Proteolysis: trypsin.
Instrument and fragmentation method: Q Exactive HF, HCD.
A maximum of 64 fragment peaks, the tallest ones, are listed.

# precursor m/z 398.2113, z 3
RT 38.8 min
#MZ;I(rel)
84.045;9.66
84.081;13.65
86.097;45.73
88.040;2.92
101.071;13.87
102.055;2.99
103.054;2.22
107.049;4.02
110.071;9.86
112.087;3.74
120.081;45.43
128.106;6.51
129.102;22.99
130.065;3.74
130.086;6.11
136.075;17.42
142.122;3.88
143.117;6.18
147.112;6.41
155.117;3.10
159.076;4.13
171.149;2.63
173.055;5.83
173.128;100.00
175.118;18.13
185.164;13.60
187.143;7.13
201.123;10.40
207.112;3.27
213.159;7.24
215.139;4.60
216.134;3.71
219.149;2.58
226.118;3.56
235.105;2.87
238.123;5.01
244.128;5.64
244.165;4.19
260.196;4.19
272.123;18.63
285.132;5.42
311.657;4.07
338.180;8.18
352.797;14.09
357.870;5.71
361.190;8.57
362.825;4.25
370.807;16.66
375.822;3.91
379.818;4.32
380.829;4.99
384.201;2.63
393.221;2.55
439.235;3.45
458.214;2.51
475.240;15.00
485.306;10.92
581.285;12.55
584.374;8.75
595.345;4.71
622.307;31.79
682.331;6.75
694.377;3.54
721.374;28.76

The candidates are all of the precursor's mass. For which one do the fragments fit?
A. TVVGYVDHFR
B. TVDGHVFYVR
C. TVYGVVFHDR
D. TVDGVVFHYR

D, namely TVDGVVFHYR. For the b and y ions, the match counts are 2 for A, 3 for B, 2 for C and 10 for D.

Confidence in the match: 0.90
Peak annotations:
  88.040 imm(D)
  110.071 imm(H)
  112.087 imm(R-NH3)
  120.081 imm(F)
  136.075 imm(Y)
  173.055 DG internal
  173.128 a2+
  175.118 y1+
  201.123 b2+
  238.123 y3++
  272.123 VDG internal
  285.132 FH internal
  311.657 y4++
  338.180 y2+
  361.190 y5++
  384.201 VFH internal
  439.235 y7++
  458.214 y3-NH3+
  475.240 y3+
  622.307 y4+
  721.374 y5+